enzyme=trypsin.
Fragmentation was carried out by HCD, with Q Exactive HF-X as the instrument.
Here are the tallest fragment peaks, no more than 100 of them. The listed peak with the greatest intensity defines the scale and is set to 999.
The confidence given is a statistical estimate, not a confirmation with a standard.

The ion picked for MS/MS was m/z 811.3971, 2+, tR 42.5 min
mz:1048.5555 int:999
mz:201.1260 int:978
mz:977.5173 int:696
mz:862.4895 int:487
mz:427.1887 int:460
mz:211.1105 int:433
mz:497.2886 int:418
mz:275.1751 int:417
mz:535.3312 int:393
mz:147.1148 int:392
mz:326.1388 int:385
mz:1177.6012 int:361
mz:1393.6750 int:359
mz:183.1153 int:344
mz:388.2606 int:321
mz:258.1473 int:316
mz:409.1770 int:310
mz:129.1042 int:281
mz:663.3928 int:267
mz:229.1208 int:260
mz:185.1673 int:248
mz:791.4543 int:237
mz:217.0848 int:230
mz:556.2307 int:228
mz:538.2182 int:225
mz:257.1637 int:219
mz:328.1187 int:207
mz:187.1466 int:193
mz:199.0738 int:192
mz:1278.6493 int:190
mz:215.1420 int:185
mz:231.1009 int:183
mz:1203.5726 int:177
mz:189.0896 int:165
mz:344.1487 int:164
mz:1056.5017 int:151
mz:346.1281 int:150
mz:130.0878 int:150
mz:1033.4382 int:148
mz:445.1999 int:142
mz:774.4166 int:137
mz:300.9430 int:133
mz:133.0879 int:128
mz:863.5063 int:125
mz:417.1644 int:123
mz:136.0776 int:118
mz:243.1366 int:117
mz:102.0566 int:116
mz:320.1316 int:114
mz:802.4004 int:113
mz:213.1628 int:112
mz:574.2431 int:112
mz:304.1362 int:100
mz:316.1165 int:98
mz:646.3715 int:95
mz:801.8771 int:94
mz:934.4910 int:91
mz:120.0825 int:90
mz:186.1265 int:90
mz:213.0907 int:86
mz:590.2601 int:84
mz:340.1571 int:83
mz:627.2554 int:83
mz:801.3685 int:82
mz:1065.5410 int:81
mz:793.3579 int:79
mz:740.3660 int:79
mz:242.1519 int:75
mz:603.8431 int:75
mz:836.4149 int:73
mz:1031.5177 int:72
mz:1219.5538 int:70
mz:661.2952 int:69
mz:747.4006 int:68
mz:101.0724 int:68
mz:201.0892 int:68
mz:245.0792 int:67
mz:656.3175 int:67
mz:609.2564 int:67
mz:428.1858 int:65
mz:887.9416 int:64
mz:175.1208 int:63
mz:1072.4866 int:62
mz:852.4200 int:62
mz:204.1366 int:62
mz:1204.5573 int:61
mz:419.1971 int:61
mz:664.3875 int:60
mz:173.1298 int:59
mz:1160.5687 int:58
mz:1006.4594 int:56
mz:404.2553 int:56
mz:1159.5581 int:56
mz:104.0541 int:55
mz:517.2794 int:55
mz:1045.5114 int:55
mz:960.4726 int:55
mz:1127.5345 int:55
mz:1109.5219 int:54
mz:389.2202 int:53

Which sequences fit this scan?
EVDTEADAQQFIQK (99%)

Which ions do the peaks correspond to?
y1 +K at 147.11, y2 +Q at 275.18, y3 +I at 388.26, y4 +F at 535.33, y5 +Q at 663.39, y6 +Q at 791.45, y7 +A at 862.49, y8 +D at 977.52, y9 +A at 1048.56, y10 +E at 1177.60, y11 +T at 1278.65, y12 +D at 1393.68, b2 +EV at 229.12, b3 +D at 344.15, b4 +T at 445.20, b5 +E at 574.24, y1-H2O at 129.10, y1-NH3 at 130.09, y2-H2O at 257.16, y2-NH3 at 258.15, y10-NH3 at 1160.57, b2-H2O at 211.11, b3-H2O at 326.14, b4-H2O at 427.19, b5-H2O at 556.23, a1 at 102.06, a2 at 201.13, p-H2O^2 at 802.40, internal-DT-CO at 189.09, internal-DT-H2O at 199.07, internal-EA at 201.09, internal-TE-H2O at 213.09, internal-DT at 217.08, internal-TE at 231.10, internal-IQ at 242.15, internal-EAD at 316.12, internal-DTE-H2O at 328.12, internal-DTE at 346.13, internal-QFI at 389.22, internal-DTEA at 417.16, imm Q at 101.07, imm F at 120.08

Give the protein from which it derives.
YigZ family protein (RAK27_08940, A0AAW9K1X8, Carnobacterium maltaromaticum), residues 31 to 44.

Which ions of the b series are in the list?
b2, b3, b4 and b5.